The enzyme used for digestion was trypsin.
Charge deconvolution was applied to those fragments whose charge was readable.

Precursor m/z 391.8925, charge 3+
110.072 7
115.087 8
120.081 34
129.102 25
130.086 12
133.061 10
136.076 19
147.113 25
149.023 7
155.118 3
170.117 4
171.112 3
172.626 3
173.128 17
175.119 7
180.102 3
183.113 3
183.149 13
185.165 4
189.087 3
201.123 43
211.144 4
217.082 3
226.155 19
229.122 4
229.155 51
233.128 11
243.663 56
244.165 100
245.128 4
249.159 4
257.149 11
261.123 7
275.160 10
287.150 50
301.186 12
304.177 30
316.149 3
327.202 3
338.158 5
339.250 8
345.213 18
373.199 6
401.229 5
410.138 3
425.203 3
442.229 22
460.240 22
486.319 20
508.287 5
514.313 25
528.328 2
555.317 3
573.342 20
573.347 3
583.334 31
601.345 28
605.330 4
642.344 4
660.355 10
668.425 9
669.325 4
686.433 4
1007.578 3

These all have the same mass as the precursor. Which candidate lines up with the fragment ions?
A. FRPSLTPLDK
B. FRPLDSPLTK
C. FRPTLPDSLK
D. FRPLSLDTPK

D
Tally of matched b and y ions: 4 for A, 5 for B, 3 for C and 9 for D.

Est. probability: 0.99
Ions assigned: 244.165 is y2, 287.150 is b2-NH3, 201.123 is internal LS, 120.081 is imm(F), 583.334 is b5-H2O, 304.177 is b2, 601.345 is b5, 147.113 is y1, 514.313 is b4, 129.102 is y1-H2O, 442.229 is y4-H2O, 460.240 is y4, 486.319 is a4, 226.155 is y2-H2O, 345.213 is y3, 173.128 is internal LS-CO, 183.149 is internal PL-CO, 130.086 is y1-NH3, 660.355 is y6, 401.229 is b3, 211.144 is internal PL, 642.344 is y6-H2O, 555.317 is y5-H2O, 327.202 is y3-H2O, 217.082 is internal DT, 189.087 is internal DT-CO, 183.113 is internal LS-H2O, 573.347 is a5, 316.149 is internal SLD